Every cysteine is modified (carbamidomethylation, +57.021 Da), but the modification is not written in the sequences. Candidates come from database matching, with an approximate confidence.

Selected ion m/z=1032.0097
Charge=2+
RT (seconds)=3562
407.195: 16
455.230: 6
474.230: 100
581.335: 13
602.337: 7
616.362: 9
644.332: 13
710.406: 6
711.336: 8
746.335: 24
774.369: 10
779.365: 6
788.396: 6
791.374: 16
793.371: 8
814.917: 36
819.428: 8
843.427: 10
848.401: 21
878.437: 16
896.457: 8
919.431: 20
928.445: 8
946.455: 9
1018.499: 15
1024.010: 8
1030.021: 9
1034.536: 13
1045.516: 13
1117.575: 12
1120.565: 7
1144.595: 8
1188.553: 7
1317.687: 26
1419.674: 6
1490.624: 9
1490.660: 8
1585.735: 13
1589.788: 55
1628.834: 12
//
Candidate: GVDYPDVSLVVQM[+15.9949]GLPSDR
Confidence in the match: 99%
Alternative assignments: none found
Modifications: oxidation on M13 | Precursor mass error: +0.4 ppm | Share of listed intensity explained: 62% | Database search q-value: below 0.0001
Assigned peaks:
- y4, 474.230
- y6, 644.332
- b7, 746.335
- y7, 791.374
- y15++, 814.917
- y16++, 896.457
- y8, 919.431
- b9-H2O, 928.445
- b9, 946.455
- y9, 1018.499
- b10, 1045.516
- y10, 1117.575
- b11, 1144.595
- y12, 1317.687
- b13, 1419.674
- b15, 1589.788
- y15, 1628.834

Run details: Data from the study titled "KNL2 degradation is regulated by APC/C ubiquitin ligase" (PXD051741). In terms of species, the sample is from Arabidopsis thaliana. Sample conditions: extract: IgG bead affinity purification, in-gel tryptic digest. Digested with trypsin. Note that the instrument was maXis.